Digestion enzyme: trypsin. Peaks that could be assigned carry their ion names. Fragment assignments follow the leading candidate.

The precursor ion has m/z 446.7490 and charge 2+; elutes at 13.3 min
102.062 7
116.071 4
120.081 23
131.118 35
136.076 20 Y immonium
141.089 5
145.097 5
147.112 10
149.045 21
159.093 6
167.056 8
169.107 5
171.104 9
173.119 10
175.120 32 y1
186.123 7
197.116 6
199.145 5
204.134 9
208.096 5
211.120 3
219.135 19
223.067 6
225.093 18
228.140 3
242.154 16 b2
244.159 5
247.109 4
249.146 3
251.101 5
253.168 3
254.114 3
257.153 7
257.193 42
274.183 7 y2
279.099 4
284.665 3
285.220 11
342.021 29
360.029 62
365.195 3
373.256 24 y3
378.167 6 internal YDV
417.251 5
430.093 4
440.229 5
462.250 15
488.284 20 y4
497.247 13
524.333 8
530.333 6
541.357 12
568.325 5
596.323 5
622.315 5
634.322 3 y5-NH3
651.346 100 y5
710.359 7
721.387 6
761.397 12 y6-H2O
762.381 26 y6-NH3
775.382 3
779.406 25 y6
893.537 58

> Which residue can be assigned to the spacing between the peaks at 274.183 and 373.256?
Delta = 99.073; match: valine (V) (residue mass 99.068).

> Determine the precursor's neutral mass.
Neutral mass = 2 × (m/z − 1.00728) = 891.483 Da.

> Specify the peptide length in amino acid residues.
7 residues.

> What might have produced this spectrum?
LQYDVVR
How sure: 0.99
Probably co-isolated: ARPDGVNVINVGK [z=3] - 147.11 y1, 204.13 y2, 440.23 b4, 497.25 b5, 530.33 y5, 710.36 b7